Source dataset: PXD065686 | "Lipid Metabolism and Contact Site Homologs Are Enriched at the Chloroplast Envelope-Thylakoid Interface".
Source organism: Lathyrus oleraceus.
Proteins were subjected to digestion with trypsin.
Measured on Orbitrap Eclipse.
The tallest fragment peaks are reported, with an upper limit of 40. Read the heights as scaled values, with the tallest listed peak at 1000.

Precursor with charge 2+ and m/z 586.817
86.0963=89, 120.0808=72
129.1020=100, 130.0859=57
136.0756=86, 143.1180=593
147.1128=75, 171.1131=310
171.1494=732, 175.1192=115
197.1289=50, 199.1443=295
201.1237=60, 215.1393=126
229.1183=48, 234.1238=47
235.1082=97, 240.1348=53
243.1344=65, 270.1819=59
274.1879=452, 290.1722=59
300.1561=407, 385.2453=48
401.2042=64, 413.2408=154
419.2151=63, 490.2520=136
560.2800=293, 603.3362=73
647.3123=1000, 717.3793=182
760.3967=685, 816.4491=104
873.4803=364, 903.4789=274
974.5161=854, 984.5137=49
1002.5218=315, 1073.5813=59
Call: AVELLSGNDVR, probability 0.99
Mods: none; Calculated mass: 1171.6197 Da; Bond coverage: 7 of 10; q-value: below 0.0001; Taxon: Pisum sativum; Neutral mass: 1171.619 Da
Matched peaks: [(175.1192, "y1"), (274.1879, "y2"), (560.2800, "y5"), (647.3123, "y6"), (760.3967, "y7"), (873.4803, "y8"), (1002.5218, "y9"), (171.1131, "b2"), (300.1561, "b3"), (413.2408, "b4"), (984.5137, "y9-H2O"), (143.1180, "a2"), (385.2453, "a4"), (201.1237, "internal-LS"), (215.1393, "internal-EL-CO"), (229.1183, "internal-VE"), (243.1344, "internal-EL"), (86.0963, "imm(L/I)")]